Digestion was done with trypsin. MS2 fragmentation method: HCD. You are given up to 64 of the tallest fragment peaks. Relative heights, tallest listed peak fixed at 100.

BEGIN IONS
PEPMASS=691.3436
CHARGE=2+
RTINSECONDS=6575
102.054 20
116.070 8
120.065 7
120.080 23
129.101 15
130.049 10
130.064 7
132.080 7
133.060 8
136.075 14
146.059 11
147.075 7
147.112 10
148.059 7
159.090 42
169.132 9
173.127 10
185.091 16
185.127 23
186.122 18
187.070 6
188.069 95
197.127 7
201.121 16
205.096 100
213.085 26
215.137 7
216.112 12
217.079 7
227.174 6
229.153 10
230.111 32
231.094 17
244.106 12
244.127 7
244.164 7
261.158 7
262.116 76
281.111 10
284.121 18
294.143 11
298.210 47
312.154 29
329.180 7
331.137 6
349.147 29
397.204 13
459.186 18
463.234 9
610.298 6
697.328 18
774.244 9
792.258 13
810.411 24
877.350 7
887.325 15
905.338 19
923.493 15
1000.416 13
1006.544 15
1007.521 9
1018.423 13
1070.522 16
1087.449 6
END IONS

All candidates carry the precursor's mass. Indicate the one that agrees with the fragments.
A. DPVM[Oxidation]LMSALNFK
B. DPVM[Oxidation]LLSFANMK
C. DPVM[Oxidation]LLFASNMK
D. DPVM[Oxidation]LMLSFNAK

Option: B; peptide: DPVM[Oxidation]LLSFANMK. Matches among the b and y ions: 7 for A, 10 for B, 8 for C and 7 for D.

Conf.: 98%
Matched peaks:
  120.080 immonium F
  129.101 y1-H2O
  147.112 y1
  185.091 a2
  213.085 b2
  294.143 b3-H2O
  312.154 b3
  459.186 b4
  463.234 y4
  610.298 y5
  697.328 y6
  810.411 y7
  923.493 y8
  1070.522 y9